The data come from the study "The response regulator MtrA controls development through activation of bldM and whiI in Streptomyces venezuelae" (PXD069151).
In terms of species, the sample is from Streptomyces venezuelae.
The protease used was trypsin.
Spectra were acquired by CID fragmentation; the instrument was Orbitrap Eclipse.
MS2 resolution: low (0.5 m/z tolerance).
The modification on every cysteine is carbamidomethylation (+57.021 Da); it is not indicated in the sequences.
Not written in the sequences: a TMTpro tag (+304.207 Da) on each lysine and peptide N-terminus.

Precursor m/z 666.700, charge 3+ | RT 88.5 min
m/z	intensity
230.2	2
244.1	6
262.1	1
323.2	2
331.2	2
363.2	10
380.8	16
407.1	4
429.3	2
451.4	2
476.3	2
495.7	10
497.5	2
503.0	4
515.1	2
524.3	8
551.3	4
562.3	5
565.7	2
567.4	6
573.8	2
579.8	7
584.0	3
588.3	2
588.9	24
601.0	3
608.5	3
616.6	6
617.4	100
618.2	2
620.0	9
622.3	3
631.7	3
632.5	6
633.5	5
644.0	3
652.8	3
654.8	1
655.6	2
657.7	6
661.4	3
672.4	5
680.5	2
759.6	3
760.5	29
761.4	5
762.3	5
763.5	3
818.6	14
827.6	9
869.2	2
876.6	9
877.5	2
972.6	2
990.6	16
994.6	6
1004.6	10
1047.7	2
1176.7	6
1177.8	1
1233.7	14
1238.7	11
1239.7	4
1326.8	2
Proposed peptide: EQVVPFPPQPVITQD, firm, 99%
PTMs: only the fixed ones; Chemical formula: C86[13C]7H145N19[15N]2O27; Intensity explained: 29%; Bonds covered: 8 of 14; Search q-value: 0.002; Precursor neutral mass: 1997.078 Da; Specificity: one end was not made by the enzyme; Order not shown by the fragments: E1-Q2, P5-F6, P8-Q9, P10-V11, T13-D15
Assigned peaks: 244.1 (y2-18), 363.2 (y3), 380.8 (b4^2), 476.3 (y4), 551.3 (b7^2), 562.3 (b2), 661.4 (b3), 672.4 (y6), 760.5 (b4), 761.4 (b4 iso1), 818.6 (b12^2), 994.6 (y9), 1004.6 (b6), 1238.7 (y11), 1239.7 (y11 iso1), 1326.8 (b9)